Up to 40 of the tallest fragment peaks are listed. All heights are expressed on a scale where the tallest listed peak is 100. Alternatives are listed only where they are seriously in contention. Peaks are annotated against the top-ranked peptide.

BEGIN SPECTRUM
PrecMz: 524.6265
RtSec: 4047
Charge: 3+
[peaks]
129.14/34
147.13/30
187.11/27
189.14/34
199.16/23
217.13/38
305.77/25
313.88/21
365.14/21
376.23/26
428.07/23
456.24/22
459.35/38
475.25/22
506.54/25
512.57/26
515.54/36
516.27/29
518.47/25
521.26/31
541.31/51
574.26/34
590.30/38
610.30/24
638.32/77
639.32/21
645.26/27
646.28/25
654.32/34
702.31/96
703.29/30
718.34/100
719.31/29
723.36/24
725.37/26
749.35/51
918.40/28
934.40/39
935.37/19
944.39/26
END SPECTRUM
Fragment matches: 702.31 -> y7+, 541.31 -> b4+, 459.35 -> y4+, 129.14 -> y1-H2O+, 654.32 -> b5+, 574.26 -> y5+, 147.13 -> y1+, 703.29 -> y7+ isotope, 516.27 -> y10++, 918.40 -> y9+, 645.26 -> y6+, 723.36 -> b6-H2O+, 428.07 -> b3+
Best hit: [Carbamidomethyl]-IKELISEGADVNVK
Confidence: toss-up, 45%
Close rivals: IK[Carbamidomethyl]ELISEGADVNVK (long shot, 25%); other (long shot, 30%)

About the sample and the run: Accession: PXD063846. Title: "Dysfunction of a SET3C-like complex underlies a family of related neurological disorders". The sample comes from Mus musculus. Recorded for this sample: material: cells; treatment: bait: wild-type EGFP-ANKRD11. Enzymatic digestion was performed using trypsin. MS2 fragmentation method: HCD. Fragments were measured at unit resolution, so match them within 0.5 m/z.